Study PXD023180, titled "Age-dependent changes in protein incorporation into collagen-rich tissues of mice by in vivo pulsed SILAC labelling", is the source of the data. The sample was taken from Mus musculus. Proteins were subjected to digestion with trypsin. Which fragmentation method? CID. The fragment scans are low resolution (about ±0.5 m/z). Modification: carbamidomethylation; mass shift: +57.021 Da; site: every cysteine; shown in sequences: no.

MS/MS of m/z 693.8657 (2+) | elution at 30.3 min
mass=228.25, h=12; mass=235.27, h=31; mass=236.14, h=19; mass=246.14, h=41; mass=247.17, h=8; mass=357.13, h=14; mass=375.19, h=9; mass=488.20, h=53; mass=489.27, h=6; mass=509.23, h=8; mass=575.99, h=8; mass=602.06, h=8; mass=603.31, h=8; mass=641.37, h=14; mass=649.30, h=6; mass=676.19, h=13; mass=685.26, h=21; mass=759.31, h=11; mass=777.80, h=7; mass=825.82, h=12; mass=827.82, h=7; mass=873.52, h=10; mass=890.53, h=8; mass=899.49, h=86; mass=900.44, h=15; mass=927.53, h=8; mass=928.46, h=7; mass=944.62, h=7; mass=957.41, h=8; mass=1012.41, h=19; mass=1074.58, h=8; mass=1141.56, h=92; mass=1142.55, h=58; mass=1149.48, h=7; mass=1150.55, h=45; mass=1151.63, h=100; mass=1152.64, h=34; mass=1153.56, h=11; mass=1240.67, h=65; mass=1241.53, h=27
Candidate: ALEEANRDLEVK
Match confidence: 0.99
PTMs: none
Formula: C58H99N17O22
Mass error: +1.3 ppm
Order taken from the database: A1-L2, R7-D8
Fragment annotation: 246.14 = y2 +VK, 375.19 = y3 +E, 488.20 = y4 +L, 759.31 = y6 +RD, 873.52 = y7 +N, 944.62 = y8 +A, 602.06 = y10++ +EE, 899.49 = b8, 1012.41 = b9 +L, 1141.56 = b10 +E, 1240.67 = b11 +V, 228.25 = y2-H2O, 357.13 = y3-H2O, 927.53 = y8-NH3, 649.30 = y11-H2O++, 489.27 = y4 isotope, 900.44 = b8 isotope, 1142.55 = b10 isotope, 1241.53 = b11 isotope